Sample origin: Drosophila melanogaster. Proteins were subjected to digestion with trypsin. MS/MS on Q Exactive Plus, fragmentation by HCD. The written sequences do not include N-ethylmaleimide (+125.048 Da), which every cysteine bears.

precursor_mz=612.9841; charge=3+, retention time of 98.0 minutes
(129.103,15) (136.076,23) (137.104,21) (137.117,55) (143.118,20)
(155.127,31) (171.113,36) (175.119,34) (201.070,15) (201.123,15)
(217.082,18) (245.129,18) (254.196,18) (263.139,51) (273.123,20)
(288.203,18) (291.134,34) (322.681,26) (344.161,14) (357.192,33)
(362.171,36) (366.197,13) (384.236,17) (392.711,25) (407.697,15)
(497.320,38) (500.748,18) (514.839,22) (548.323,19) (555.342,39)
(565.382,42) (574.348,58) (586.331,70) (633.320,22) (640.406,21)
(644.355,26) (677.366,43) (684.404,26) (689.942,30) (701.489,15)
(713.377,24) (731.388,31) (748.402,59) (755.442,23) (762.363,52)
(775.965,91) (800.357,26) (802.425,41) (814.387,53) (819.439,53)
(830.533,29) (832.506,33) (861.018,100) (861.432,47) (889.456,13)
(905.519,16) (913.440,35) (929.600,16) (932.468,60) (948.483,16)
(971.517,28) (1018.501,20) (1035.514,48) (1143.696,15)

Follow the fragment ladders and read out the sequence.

Converting the precursor at m/z 612.9841 (3+) to neutral mass gives 1835.930 Da.

y ions in order from the C-terminus, measured from water plus a proton (19.018):
y1 175.119: +156.101 = R
y2 288.203: +113.084 = L/I
y4 548.323: +260.120 = a gap that fits L/I + M(+15.99), or P + Y (order open)
y5 677.366: +129.043 = E
y6 748.402: +71.036 = A
y7 819.439: +71.037 = A
y8 948.483: +129.044 = E
y9 1035.514: +87.031 = S
Difference between MH+ and the last y ion: 801.42 = an unread stretch

b ladder from the N-terminus, baseline proton = 1.007:
b ion 384.236: +383.229 = an unread stretch
b ion 497.320: +113.084 = L/I
b ion 644.355: +147.035 = M(+15.99)
b ion 731.388: +87.033 = S
b ion 802.425: +71.037 = A
b ion 889.456: +87.031 = S
b ion 1018.501: +129.045 = E

Partial sequence: <gap 383.229>LM(ox)SASEAAE<gap 260.120>LR. L is written for L/I.

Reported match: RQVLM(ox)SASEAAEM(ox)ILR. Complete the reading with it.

383.229 = RQV (calculated 383.228)
260.120 = M(ox)I (calculated 260.119)
The whole peptide comes to 1835.923 Da, against 1835.930 measured.

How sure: 99%
Assigned peaks:
y1: 175.12
y2: 288.20
y4: 548.32
y5: 677.37
y6: 748.40
y7: 819.44
y8: 948.48
y9: 1035.51
b3: 384.24
b4: 497.32
b5: 644.36
b5++: 322.68
b6: 731.39
b6++: 366.20
b7: 802.43
b8: 889.46
b9: 1018.50
y6-CH4SO: 684.40
y7-CH4SO: 755.44
y9-CH4SO: 971.52
b6-H2O: 713.38
b6-H2O++: 357.19
b7-H2O++: 392.71
b9-H2O++: 500.75